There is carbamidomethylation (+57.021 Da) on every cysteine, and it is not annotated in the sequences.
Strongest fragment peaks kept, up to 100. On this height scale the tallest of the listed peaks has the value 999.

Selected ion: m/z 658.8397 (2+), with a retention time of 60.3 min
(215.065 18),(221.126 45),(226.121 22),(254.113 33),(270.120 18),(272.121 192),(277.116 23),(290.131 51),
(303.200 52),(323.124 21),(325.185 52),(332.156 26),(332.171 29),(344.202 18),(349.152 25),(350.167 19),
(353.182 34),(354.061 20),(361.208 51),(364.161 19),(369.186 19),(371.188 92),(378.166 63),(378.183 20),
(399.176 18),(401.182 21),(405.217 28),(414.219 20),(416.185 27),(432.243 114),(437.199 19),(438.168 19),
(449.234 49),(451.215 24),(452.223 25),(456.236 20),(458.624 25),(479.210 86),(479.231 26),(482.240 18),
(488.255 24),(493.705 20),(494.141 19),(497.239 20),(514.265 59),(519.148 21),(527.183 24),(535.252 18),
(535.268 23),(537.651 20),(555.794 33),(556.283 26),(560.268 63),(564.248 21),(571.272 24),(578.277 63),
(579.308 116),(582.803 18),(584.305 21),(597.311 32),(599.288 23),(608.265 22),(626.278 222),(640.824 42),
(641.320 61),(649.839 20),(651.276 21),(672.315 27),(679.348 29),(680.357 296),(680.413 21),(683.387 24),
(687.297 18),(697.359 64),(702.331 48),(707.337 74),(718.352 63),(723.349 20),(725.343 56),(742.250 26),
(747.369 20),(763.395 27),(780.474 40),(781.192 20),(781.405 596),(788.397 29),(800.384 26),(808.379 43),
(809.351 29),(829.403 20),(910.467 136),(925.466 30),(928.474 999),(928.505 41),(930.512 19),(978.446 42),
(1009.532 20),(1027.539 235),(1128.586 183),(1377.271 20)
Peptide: STTVFTTFEVGK (very high)
Mods: none
Monoisotopic mass: 1315.6660 Da
Matched intensity: 59%
Backbone bonds with an ion: 8 of 11
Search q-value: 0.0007
Labelled peaks: y8 = 928.474 | y7 = 781.405 | y6 = 680.357 | y9 = 1027.539 | b3-H2O = 272.121 | y10 = 1128.586 | y8-H2O = 910.467 | y5 = 579.308 | y4 = 432.243 | b4-H2O = 371.188 | internal-TTFE = 479.210 | internal-TFE = 378.166 | y3 = 303.200 | b3 = 290.131 | internal-TTVF = 449.234 | y10-H2O++ = 555.794 | y6-NH3++ = 332.171 | y7-H2O = 763.395 | y10-NH3++ = 556.283 | internal-FTT-H2O = 332.156 | internal-FE = 277.116 | y9-H2O = 1009.532 | p-H2O++ = 649.839 | internal-FTTF = 497.239 | internal-FTT = 350.167

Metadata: The proteins had been digested by trypsin. Instrument used: timsTOF Pro.